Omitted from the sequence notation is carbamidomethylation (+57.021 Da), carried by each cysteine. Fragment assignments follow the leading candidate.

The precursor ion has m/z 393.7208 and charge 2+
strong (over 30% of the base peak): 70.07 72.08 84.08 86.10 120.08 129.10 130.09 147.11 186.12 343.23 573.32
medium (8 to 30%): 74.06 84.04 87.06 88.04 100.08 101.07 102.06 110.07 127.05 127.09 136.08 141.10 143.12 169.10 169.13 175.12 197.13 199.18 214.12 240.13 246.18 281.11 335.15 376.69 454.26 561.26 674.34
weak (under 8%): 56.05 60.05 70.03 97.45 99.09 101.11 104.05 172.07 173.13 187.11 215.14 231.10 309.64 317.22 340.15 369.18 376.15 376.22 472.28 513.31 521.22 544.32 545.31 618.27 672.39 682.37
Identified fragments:
- y1 +K, 147.11
- y2 +V, 246.18
- y3 +P, 343.23
- y4 +E, 472.28
- y5 +T, 573.32
- y6 +V, 672.39
- b2 +NV, 214.12
- y1-H2O, 129.10
- y1-NH3, 130.09
- y4-H2O, 454.26
- a1, 87.06
- a2, 186.12
- int PV-CO, 169.13
- int PV, 197.13
- int TE, 231.10
- P immonium, 70.07
- V immonium, 72.08
- T immonium, 74.06
- E-H2O immonium, 84.04
- K-NH3 immonium, 84.08
- K immonium, 101.11
- E immonium, 102.06
Peptide call: NVTEPVK
Confidence: 99%
Modified residues: none
Calculated monoisotopic mass: 785.4283 Da
Precursor mass error: -1.6 ppm
Share of listed intensity explained: 58%
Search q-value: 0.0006
Source protein: EARP and GARP complex-interacting protein 1 (Eipr1, Q8K0G5)
Location: 260-266
Species: Mus musculus
Residues whose order the peaks leave open: none

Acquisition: Organism: Mus musculus. Recorded for this sample: material: whole brain lysate immunoprecipitate; treatment: anti-Gαo IP, GTPγS; dose: 100 µM nucleotide; extract: gel plug in-gel tryptic digest. Peptides were generated by digestion with trypsin. Spectra were acquired by HCD fragmentation; the instrument was Q Exactive Plus.